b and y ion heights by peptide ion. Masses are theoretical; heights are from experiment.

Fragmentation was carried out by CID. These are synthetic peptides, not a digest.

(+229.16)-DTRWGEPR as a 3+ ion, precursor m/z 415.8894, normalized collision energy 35
175.119,4 y(1)
272.172,57 y(2)
301.677,3 b(3)++
345.197,58 b(1)
401.214,2 y(3)
423.227,5 b(5)++
451.236,91 y(7)++
458.236,2 y(4)
487.748,100 b(6)++
602.346,1 b(3)
644.315,3 y(5)

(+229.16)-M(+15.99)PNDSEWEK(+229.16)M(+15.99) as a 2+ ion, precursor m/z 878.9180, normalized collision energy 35
377.206,14 b(1)
703.328,43 b(4)
796.395,29 b(9)++
838.433,100 y(4)
1054.508,71 y(6)
1380.630,29 y(9)

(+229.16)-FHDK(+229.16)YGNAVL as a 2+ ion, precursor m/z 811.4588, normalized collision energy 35
377.239,5 b(1)
514.298,3 b(2)
575.326,9 b(5)++
603.837,6 b(6)++
623.343,2 y(9)++
629.324,37 b(3)
660.859,35 b(7)++
696.377,83 b(8)++
745.911,100 b(9)++
986.582,1 b(4)
993.593,31 y(7)
1108.620,5 y(8)
1245.679,6 y(9)

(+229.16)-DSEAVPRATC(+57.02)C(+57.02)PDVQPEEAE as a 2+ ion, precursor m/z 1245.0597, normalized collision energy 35
432.229,3 b(2)
561.272,19 b(3)
574.235,22 y(5)
632.309,26 b(4)
702.294,2 y(6)
731.377,35 b(5)
738.842,2 b(11)++
787.369,1 b(12)++
801.362,2 y(7)
844.882,100 b(13)++
894.416,12 b(14)++
958.446,56 b(15)++
984.531,5 b(7)
1006.972,4 b(16)++
1013.442,5 y(9)
1055.568,3 b(8)
1071.493,34 b(17)++
1072.965,4 y(19)++
1136.015,65 b(18)++
1156.616,4 b(9)
1171.533,23 b(19)++
1173.473,3 y(10)
1316.647,2 b(10)
1476.677,4 b(11)
1573.730,1 b(12)
1661.689,2 y(14)
1688.757,39 b(13)
1758.742,39 y(15)
1787.825,15 b(14)
1857.811,4 y(16)
1915.884,37 b(15)
1928.848,7 y(17)

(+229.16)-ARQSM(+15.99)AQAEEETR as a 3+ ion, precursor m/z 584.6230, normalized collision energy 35
175.119,2 y(1)
276.167,50 y(2)
336.703,2 b(4)++
405.209,8 y(3)
410.221,1 b(5)++
445.739,2 b(6)++
509.769,3 b(7)++
534.252,9 y(4)
540.735,2 y(9)++
545.287,5 b(8)++
609.809,14 b(9)++
663.294,4 y(5)
672.399,1 b(4)
674.330,21 b(10)++
726.331,3 y(12)++
734.332,9 y(6)
738.851,100 b(11)++
789.375,9 b(12)++
862.390,3 y(7)
933.427,3 y(8)

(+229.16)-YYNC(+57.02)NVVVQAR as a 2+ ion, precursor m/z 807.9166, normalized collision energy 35
246.156,2 y(2)
286.679,2 y(5)++
374.215,16 y(3)
393.234,52 b(1)
473.283,28 y(4)
556.297,36 b(2)
572.352,32 y(5)
611.803,2 y(10)++
670.340,33 b(3)
671.420,16 y(6)
785.463,93 y(7)
830.370,19 b(4)
944.413,34 b(5)
945.493,36 y(8)
1043.482,70 b(6)
1059.536,66 y(9)
1142.550,71 b(7)
1222.600,100 y(10)
1241.619,68 b(8)
1369.677,20 b(9)
1440.714,42 b(10)

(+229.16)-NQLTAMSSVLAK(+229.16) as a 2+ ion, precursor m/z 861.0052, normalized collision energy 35
344.213,35 b(1)
376.276,78 y(1)
417.268,3 y(6)++
447.313,62 y(2)
472.272,71 b(2)
560.397,63 y(3)
568.831,1 y(9)++
585.356,59 b(3)
625.373,2 y(10)++
659.465,27 y(4)
686.403,64 b(4)
746.497,47 y(5)
757.441,71 b(5)
833.529,73 y(6)
888.481,59 b(6)
964.570,67 y(7)
975.513,35 b(7)
1035.607,69 y(8)
1062.545,24 b(8)
1136.655,100 y(9)
1161.614,33 b(9)
1249.739,42 y(10)
1274.698,47 b(10)
1345.735,44 b(11)
1377.797,33 y(11)

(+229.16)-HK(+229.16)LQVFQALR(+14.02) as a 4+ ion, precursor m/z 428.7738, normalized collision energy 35
189.135,4 y(1)
242.167,5 b(2)+++
251.161,3 y(4)++
279.862,2 b(3)+++
302.219,9 y(2)
322.548,83 b(4)+++
324.695,24 y(5)++
355.571,100 b(5)+++
362.747,5 b(2)++
367.229,1 b(1)
373.256,41 y(3)
374.229,13 y(6)++
404.594,42 b(6)+++
419.289,25 b(3)++
438.259,4 y(7)++
447.280,53 b(7)+++
470.959,12 b(8)+++
483.318,71 b(4)++
501.314,69 y(4)
508.654,1 b(9)+++
532.853,98 b(5)++
606.387,24 b(6)++
648.383,29 y(5)
670.416,5 b(7)++
747.451,6 y(6)

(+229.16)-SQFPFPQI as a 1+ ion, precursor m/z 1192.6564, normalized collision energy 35
357.213,10 y(3)
445.261,36 b(2)
504.282,2 y(4)
592.329,100 b(3)
601.334,12 y(5)
689.382,11 b(4)
748.403,8 y(6)
836.450,88 b(5)
876.461,1 y(7)
933.503,2 b(6)
1061.562,16 b(7)

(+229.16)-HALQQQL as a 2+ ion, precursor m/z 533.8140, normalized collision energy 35
260.160,6 y(2)
340.208,5 b(4)++
367.229,6 b(1)
388.219,6 y(3)
404.237,25 b(5)++
438.266,9 b(2)
468.267,100 b(6)++
516.278,15 y(4)
551.350,27 b(3)
629.362,3 y(5)
679.409,43 b(4)
700.399,2 y(6)
807.467,34 b(5)